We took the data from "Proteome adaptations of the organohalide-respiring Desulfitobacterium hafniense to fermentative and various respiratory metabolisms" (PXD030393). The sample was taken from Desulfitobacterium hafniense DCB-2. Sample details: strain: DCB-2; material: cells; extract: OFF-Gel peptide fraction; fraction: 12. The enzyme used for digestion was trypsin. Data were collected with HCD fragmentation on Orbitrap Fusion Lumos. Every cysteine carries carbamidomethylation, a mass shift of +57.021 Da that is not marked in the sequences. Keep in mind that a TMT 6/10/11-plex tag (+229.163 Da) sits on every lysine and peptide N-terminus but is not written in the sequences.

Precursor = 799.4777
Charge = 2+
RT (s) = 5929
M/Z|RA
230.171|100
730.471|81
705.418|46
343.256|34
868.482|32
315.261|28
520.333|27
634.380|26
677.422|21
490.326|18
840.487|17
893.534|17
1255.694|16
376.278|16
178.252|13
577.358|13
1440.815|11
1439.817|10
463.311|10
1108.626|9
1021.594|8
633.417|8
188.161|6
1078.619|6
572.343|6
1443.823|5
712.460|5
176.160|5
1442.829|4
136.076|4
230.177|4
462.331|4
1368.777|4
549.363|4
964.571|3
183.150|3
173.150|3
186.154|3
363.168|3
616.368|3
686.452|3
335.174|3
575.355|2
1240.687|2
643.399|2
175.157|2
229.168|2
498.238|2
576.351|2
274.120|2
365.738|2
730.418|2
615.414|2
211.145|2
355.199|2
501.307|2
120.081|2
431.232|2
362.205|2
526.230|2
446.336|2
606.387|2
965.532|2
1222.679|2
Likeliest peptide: IFSGAYPLGSK
Match confidence: 99%
Mods: only the fixed ones
Precursor error: +8.0 ppm
Matched intensity: 84%
Species: Desulfitobacterium hafniense
Precursor neutral mass: 1596.941 Da
Residues whose order the peaks leave open: none
Peak assignments: whole tag 230.171, y5 730.471, b5 705.418, b1 343.256, b6 868.482, a1 315.261, y3 520.333, b4 634.380, a5 677.422, b2 490.326, a6 840.487, y6 893.534, y10 1255.694, y1 376.278, b3 577.358, y2 463.311, y9 1108.626, y8 1021.594, y4 633.417, b8 1078.619, y5-H2O 712.460, immonium Y 136.076, a2 462.331, a3 549.363, y7 964.571, int(PL-CO) 183.150, int(FSGA) 363.168, b4-H2O 616.368, y5(2+) 365.738, int(PL) 211.145, int(PLGS) 355.199, immonium F 120.081, int(YPLG) 431.232, a4 606.387, b7 965.532, b10 1222.679